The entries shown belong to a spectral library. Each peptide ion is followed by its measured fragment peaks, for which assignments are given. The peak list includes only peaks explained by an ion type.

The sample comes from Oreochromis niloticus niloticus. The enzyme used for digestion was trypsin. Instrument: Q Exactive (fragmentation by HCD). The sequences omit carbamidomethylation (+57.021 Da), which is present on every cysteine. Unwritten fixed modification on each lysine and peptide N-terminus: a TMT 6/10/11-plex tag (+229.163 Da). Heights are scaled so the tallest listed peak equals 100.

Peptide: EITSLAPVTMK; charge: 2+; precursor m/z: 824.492
169.134 3 internal-PV-CO
197.129 3 internal-PV
230.170 100 whole tag
298.178 5 internal-PVT
331.218 18 a1
359.213 47 b1
376.276 40 y1
444.303 10 a2
472.298 22 b2
507.317 14 y2
529.323 3 y8-H2O^2
573.345 11 b3
608.365 18 y3
642.366 7 b4-H2O
660.378 24 b4
745.473 7 a5
755.452 8 b5-H2O
773.462 29 b5
804.486 49 y5
844.499 40 b6
875.524 19 y6
1075.645 5 y8
1176.689 11 y9
Posterior probability: 99%

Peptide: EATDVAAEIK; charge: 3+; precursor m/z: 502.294
102.055 14 E immonium
115.087 7 internal-AA-CO
143.082 8 internal-AA
155.082 2 internal-AT-H2O
171.113 1 internal-VA
173.092 9 internal-AT
201.087 11 internal-AE
230.170 20 whole tag
245.184 1 y2^2
272.124 2 internal-AAE
331.219 2 a1
359.214 6 b1
359.248 2 y1-NH3
376.276 75 y1
402.253 2 a2
430.251 5 b2
489.361 46 y2
513.288 3 b3-H2O
531.298 4 b3
600.393 6 y3-H2O
618.404 21 y3
628.315 2 b4-H2O
646.326 100 b4
671.430 1 y4-H2O
689.441 15 y4
717.403 3 a5
745.395 38 b5
760.478 4 y5
788.437 1 a6
816.432 19 b6
887.469 6 b7
1016.511 4 b8
Posterior probability: 99%

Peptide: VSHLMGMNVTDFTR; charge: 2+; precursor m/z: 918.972
110.071 27 H immonium
112.087 2 R-NH3 immonium
120.081 12 F immonium
175.119 27 y1
230.170 100 whole tag
301.244 20 a1
329.238 22 b1
416.270 14 b2
423.235 32 y3
525.333 6 a3
535.321 2 b3-H2O
550.282 7 b8^2
553.330 17 b3
666.414 9 b4
707.853 3 b11^2
797.455 3 b5
1040.477 6 y9
1171.519 8 y10
1284.599 6 y11
1421.664 3 y12
1508.687 7 y13
Posterior probability: 99%

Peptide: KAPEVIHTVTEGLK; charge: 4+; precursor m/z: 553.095
102.056 3 E immonium
110.072 100 H immonium
173.129 8 internal-TV-CO
201.124 5 internal-TV
203.103 4 internal-TE-CO
221.103 6 internal-HT-H2O
230.171 42 whole tag
231.098 3 internal-TE
239.114 3 internal-HT
329.737 5 b2^2
376.277 37 y1
411.929 18 b7^3
442.785 31 b4^2
445.613 18 b8^3
489.361 8 y2
492.319 49 b5^2
546.383 30 y3
548.592 5 p-H2O^4
548.862 61 b6^2
617.392 8 b7^2
657.416 4 y4-H2O
658.911 4 b8-H2O^2
675.426 14 y4
776.474 31 y5
875.544 8 y6
983.631 4 b5
1096.719 6 b6
Posterior probability: 99%

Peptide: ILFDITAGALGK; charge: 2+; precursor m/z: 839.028
120.081 31 F immonium
230.170 100 whole tag
315.259 23 a1
343.254 32 b1
376.275 35 y1
433.297 9 y2
456.338 12 b2
546.381 4 y3
617.418 4 y4
674.438 5 y5
718.432 8 b4
745.475 3 y6
846.524 4 y7
1334.785 5 y11
Posterior probability: 90%